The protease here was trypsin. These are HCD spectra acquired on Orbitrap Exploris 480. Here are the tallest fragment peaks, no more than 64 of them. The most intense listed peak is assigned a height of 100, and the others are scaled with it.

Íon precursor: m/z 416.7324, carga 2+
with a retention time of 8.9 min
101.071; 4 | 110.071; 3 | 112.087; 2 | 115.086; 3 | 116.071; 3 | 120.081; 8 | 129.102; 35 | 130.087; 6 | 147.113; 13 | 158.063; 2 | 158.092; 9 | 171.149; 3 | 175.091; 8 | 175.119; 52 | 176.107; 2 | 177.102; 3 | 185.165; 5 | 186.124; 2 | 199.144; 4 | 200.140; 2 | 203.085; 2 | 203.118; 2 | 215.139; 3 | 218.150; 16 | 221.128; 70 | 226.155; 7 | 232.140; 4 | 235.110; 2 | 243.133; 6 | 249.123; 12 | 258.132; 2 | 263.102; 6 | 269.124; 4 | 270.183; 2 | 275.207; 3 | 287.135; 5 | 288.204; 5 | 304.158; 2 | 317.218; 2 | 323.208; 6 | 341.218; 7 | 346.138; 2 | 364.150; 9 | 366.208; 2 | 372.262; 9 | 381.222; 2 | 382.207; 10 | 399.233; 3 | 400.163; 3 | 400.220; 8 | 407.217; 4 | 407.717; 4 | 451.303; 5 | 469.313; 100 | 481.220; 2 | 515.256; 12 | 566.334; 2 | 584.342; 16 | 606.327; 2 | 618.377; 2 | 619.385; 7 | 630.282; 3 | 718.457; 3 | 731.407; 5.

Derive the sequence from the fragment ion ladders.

A precursor at m/z 416.7324 with charge 2+ means a neutral mass of 831.450 Da.

Here is the y series, read from the C-terminus and starting from water plus a proton (19.018):
y1 147.113: +128.095 = K
y2 275.207: +128.094 = K
y3 372.262: +97.055 = P
y4 469.313: +97.051 = P
y5 584.342: +115.029 = D
y6 731.407: +147.065 = F
Beyond the last y ion, up to the whole peptide (MH+): 101.05 = T

b series, reading in from the N-terminus, initial value a proton (1.007):
b2 249.123: +248.116 = a gap that could be F + T
b3 364.150: +115.027 = D

The peptide matched here is TFDPPKK; its mass is calculated as 831.449 Da.

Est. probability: 99%
Peak annotations:
immonium F	120.08
y1-H2O	129.10
y1-NH3	130.09
y1	147.11
a2	221.13
int(PK)	226.16
b2	249.12
int(FD)	263.10
y2	275.21
int(PPK)	323.21
b3-H2O	346.14
b3	364.15
y6^2	366.21
y3	372.26
y4-H2O	451.30
y4	469.31
y5-H2O	566.33
y5	584.34
y6	731.41